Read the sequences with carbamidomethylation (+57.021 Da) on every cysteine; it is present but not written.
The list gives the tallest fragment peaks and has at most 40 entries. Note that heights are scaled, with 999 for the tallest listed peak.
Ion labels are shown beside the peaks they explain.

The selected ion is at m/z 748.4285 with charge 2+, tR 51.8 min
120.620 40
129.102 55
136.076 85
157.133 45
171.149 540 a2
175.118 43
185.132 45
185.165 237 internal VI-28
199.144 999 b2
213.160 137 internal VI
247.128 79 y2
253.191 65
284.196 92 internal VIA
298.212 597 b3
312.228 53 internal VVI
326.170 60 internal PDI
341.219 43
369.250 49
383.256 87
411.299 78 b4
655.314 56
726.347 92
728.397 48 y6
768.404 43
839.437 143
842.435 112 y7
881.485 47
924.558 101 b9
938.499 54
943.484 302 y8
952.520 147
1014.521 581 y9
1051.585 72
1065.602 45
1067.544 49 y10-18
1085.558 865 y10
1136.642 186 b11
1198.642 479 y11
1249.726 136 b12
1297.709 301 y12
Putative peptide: VVVIAATNRPDIID
Estimated probability: 0.70
Other possibilities: VVVIAATNRPDILD (prob. 0.30)

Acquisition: Conditions of this sample: organism: Metallosphaera javensis and Candidatus Micrarchaeota ARM-1; material: whole cells; treatment: co-culture with symbiont ARM-1. Digestion enzyme: trypsin. Instrument = Orbitrap Exploris 480; fragmentation = HCD.